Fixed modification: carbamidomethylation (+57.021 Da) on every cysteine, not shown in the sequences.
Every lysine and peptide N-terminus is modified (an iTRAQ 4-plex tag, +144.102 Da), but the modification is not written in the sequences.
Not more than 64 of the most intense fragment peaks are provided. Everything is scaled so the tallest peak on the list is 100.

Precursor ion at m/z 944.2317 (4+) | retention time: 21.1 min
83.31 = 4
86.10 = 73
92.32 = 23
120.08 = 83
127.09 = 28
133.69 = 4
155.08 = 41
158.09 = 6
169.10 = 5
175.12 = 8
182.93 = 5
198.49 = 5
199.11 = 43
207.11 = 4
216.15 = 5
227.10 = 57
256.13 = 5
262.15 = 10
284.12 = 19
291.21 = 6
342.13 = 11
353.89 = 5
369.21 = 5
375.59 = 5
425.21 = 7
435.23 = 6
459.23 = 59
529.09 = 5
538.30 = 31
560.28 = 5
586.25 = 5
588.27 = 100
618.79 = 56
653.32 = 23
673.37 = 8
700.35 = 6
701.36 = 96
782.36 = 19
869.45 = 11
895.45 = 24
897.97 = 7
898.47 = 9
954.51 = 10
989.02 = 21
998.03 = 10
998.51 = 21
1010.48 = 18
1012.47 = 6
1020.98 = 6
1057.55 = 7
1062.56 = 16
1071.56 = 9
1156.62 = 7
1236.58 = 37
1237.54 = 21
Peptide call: AQDEIPALSVSRPQTGLSFLGPEPEDLEDLYSR, near certain
Mods: only the fixed ones
Calculated monoisotopic mass: 3772.8917 Da
Share of listed intensity explained: 87%
Backbone bonds with an ion: 19 of 32
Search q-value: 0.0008
Order taken from the database: Q2-D3, P6-A7, L8-G16, L20-G21, P22-E23, P24-E25
Peak identities: 86.10 L/I immonium, 120.08 F immonium, 127.09 int(GP-CO), 155.08 int(GP), 158.09 y1-NH3, 169.10 int(PA), 175.12 y1, 199.11 int(PE-CO), 216.15 b1, 227.10 int(PE), 262.15 y2, 284.12 int(GPE), 342.13 int(PED), 369.21 int(PALS), 425.21 y3, 459.23 b3, 538.30 y4, 560.28 a4, 588.27 b4, 618.79 y10(2+), 653.32 y5, 673.37 a5, 701.36 b5, 782.36 y6, 869.45 b7, 895.45 y7, 897.97 b16(2+), 898.47 b16(2+) iso1, 954.51 b17(2+), 989.02 b18-H2O(2+), 998.03 b18(2+), 1010.48 y8, 1062.56 b19-H2O(2+), 1071.56 b19(2+), 1156.62 b21(2+), 1236.58 y10

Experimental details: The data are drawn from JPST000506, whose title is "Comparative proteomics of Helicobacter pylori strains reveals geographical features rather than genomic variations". Conditions of this sample: organism: Helicobacter pylori. Enzyme used for proteolysis: trypsin.